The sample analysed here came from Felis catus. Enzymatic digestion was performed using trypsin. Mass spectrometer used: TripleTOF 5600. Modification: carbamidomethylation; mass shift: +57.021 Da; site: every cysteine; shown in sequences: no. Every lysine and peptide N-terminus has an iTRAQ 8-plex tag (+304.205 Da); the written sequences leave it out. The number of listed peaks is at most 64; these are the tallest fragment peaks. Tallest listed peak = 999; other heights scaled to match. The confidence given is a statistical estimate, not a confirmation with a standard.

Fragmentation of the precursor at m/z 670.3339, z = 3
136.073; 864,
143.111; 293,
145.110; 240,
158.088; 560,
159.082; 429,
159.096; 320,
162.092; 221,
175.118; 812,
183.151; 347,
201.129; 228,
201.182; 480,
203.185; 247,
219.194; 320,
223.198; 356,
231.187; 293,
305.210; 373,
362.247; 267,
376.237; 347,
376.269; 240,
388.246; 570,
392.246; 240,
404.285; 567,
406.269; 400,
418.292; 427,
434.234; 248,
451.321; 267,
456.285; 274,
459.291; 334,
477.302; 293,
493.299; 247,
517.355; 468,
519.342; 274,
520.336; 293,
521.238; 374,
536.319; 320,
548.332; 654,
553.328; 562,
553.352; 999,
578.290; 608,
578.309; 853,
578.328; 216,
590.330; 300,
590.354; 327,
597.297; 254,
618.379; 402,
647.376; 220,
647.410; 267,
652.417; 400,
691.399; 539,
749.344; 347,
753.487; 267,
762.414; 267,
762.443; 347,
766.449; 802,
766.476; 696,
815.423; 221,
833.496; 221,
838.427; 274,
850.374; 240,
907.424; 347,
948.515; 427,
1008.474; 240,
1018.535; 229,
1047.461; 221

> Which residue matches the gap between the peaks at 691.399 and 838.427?
Observed difference: 147.028. Matching residue: methionine (M) with oxidation. Residue mass: 147.035.

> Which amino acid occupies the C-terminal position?
Arginine (R)

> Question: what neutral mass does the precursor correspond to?
2007.980 Da [(m/z − 1.00728) × 3].

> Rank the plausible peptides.
GTDIM[Oxidation]YTGTLDCWR - good, 90%

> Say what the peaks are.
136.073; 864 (n/a),
143.111; 293 (n/a),
145.110; 240 (n/a),
158.088; 560 (n/a),
159.082; 429 (n/a),
159.096; 320 (n/a),
162.092; 221 (n/a),
175.118; 812 (y1),
183.151; 347 (n/a),
201.129; 228 (n/a),
201.182; 480 (n/a),
203.185; 247 (n/a),
219.194; 320 (n/a),
223.198; 356 (n/a),
231.187; 293 (n/a),
305.210; 373 (n/a),
362.247; 267 (n/a),
376.237; 347 (n/a),
376.269; 240 (n/a),
388.246; 570 (n/a),
392.246; 240 (n/a),
404.285; 567 (n/a),
406.269; 400 (n/a),
418.292; 427 (n/a),
434.234; 248 (n/a),
451.321; 267 (n/a),
456.285; 274 (n/a),
459.291; 334 (n/a),
477.302; 293 (n/a),
493.299; 247 (n/a),
517.355; 468 (n/a),
519.342; 274 (n/a),
520.336; 293 (n/a),
521.238; 374 (y3),
536.319; 320 (n/a),
548.332; 654 (n/a),
553.328; 562 (n/a),
553.352; 999 (n/a),
578.290; 608 (n/a),
578.309; 853 (b3),
578.328; 216 (n/a),
590.330; 300 (n/a),
590.354; 327 (n/a),
597.297; 254 (n/a),
618.379; 402 (n/a),
647.376; 220 (n/a),
647.410; 267 (n/a),
652.417; 400 (n/a),
691.399; 539 (b4),
749.344; 347 (y5),
753.487; 267 (n/a),
762.414; 267 (n/a),
762.443; 347 (n/a),
766.449; 802 (n/a),
766.476; 696 (n/a),
815.423; 221 (n/a),
833.496; 221 (n/a),
838.427; 274 (b5),
850.374; 240 (y6),
907.424; 347 (y7),
948.515; 427 (n/a),
1008.474; 240 (y8),
1018.535; 229 (n/a),
1047.461; 221 (n/a)

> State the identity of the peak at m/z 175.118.
What appears at m/z 175.118 is y1, namely the last residue (R), charge 1+.